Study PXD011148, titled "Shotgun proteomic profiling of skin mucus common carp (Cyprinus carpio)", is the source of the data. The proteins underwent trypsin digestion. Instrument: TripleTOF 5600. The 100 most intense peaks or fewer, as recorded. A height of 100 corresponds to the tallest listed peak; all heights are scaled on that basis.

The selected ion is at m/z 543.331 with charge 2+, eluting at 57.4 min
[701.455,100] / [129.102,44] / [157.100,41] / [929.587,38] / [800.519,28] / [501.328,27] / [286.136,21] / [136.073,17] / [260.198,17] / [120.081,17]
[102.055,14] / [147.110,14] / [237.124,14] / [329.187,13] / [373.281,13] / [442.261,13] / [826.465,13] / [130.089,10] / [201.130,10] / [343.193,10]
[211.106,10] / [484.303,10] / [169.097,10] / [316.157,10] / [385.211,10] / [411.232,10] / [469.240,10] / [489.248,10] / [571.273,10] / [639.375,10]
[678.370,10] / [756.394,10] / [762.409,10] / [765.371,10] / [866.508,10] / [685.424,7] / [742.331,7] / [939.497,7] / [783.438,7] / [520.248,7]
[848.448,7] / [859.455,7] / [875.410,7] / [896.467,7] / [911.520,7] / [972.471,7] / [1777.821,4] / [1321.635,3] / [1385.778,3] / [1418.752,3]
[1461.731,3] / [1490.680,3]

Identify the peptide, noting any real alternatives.
#1 GVEVSLQLLK (confidence 99%)

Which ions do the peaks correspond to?
- 102.06: Imm-E
- 129.10: a2
- 130.09: y1-NH3
- 147.11: y1
- 157.10: b2
- 260.20: y2
- 286.14: b3
- 373.28: y3
- 385.21: b4
- 484.30: y4-NH3
- 701.46: y6
- 800.52: y7
- 826.47: b8

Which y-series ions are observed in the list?
y1, y2, y3, y6 and y7.

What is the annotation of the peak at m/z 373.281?
The peak at m/z 373.281 is y3: the last 3 residues (LLK), charge 1+.